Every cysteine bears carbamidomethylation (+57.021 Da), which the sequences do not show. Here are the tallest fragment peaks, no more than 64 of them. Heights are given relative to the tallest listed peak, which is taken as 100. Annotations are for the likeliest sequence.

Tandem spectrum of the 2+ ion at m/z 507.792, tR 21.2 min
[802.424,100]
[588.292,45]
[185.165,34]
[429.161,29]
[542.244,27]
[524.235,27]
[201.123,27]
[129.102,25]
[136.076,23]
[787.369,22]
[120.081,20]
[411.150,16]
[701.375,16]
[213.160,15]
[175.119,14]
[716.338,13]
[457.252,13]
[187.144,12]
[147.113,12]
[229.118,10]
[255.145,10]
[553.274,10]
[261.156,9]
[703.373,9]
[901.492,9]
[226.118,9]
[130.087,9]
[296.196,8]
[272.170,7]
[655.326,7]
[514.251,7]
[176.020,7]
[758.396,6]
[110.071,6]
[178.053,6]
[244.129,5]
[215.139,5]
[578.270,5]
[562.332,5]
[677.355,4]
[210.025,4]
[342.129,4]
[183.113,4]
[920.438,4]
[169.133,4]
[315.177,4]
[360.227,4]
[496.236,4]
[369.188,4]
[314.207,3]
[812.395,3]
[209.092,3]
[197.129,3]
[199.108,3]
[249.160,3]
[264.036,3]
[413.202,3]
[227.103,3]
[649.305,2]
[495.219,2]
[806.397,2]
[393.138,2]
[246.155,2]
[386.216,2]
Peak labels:
175.12: y1 +R
272.17: y2 +P
386.22: y3 +N
457.25: y4 +A
588.29: y5 +M
701.38: y6 +I
802.42: y7 +T
901.49: y8 +V
213.16: b2 +IV
314.21: b3 +T
255.15: y2-NH3
369.19: y3-NH3
296.20: b3-H2O
185.17: a2
Proposed peptides: {"IVTIMANPR": "99%"}
Modified residues: none
Chemical formula: C44H79N13O12S
Calculated mass: 1013.5692 Da
Bond coverage: 8 of 8
Source protein: Small ribosomal subunit protein uS13 (LOC552726, A0A7M7TG45)
Position in protein: 96-104
Protein's organism: Apis mellifera
Order not fixed by the main ion series: none

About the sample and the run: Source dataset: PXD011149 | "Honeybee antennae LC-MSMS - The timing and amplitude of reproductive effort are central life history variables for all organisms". The sample under study is from Apis mellifera. Digestion protease: trypsin. The spectra were recorded on Q Exactive.